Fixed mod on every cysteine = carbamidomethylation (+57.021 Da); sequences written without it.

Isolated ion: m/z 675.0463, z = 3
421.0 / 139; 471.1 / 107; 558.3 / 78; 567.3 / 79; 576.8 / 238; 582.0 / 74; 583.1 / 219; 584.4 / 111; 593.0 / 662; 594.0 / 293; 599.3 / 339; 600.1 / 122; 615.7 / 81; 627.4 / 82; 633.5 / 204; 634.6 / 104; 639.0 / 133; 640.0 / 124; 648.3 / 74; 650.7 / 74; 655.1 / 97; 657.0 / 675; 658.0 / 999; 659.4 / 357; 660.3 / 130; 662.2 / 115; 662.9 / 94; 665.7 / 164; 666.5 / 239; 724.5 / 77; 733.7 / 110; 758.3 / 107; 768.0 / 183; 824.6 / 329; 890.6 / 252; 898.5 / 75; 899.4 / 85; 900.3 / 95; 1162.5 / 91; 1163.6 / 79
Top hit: ISQLLHESLMLVTSLNPK 0.90
Modifications: none; Theoretical neutral mass: 2022.1183 Da; Stretches of unproven order: I1-H6, E7-M10, L15-N16, P17-K18
Fragment annotation: 471.1 -> y4, 576.8 -> b10^2+, 593.0 -> y11-18^2+, 633.5 -> b11^2+, 659.4 -> y6, 660.3 -> y6 M+1, 666.5 -> y12^2+, 724.5 -> b13-18^2+, 733.7 -> b13^2+, 758.3 -> y7, 768.0 -> b14-18^2+, 824.6 -> b15-18^2+, 890.6 -> b16^2+

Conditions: Peptides were generated by digestion with trypsin. The fragmentation method was CID. The fragment scans are low resolution (about ±0.5 m/z).